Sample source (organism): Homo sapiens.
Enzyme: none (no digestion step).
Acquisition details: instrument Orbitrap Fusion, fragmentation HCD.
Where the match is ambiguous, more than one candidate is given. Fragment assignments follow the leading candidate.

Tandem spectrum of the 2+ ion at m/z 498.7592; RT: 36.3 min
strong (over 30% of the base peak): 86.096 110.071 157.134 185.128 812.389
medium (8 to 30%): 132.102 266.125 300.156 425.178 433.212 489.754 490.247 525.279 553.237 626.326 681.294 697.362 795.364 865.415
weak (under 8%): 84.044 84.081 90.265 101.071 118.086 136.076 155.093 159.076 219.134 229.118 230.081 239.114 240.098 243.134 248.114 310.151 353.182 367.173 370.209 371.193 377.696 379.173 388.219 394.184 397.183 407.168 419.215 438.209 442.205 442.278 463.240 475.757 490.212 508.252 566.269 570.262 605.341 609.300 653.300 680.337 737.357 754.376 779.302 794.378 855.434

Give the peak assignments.
Imm-Q-NH3: 84.044
Imm-L/I: 86.096
Imm-Q: 101.071
Imm-H: 110.071
y1: 132.102
a2: 157.134
b2: 185.128
internal-LD: 229.118
internal-TH: 239.114
y2-NH3: 243.134
internal-HQ: 266.125
b3: 300.156
internal-ATH: 310.151
b4-H2O: 353.182
internal-THQ: 367.173
y3-H2O: 370.209
b4: 371.193
y3: 388.219
internal-HQQ: 394.184
internal-DATH: 425.178
b8++: 433.212
internal-ATHQ: 438.209
y8++: 463.240
precursor-H2O++: 489.754
precursor-NH3++: 490.247
y4-NH3: 508.252
y4: 525.279
b6: 609.300
y5: 626.326
y6-NH3: 680.337
y6: 697.362
b7: 737.357
y7-H2O: 794.378
y7-NH3: 795.364
y7: 812.389
b8: 865.415

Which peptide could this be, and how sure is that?
1. ALDATHQQL 0.99

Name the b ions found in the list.
b2, b3, b4, b6, b7 and b8.